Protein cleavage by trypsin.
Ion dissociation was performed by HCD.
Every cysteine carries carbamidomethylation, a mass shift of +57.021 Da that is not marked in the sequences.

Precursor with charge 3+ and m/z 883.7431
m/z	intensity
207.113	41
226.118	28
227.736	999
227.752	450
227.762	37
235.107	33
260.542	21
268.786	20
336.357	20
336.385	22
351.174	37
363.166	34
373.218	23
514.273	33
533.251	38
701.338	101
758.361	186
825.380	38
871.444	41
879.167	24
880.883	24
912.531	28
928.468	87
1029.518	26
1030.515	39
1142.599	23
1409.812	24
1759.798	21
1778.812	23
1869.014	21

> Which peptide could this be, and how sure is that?
* SFQYADIYEQMMLTGLGPACPTR - 99%

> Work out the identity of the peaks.
373.218 y3, 533.251 y4, 701.338 y6, 351.174 y6++, 758.361 y7, 871.444 y8, 928.468 y9, 1029.518 y10, 1142.599 y11, 235.107 b2, 363.166 b3, 825.380 b7, 207.113 a2, 226.118 int(GPA)

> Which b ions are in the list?
b2, b3 and b7.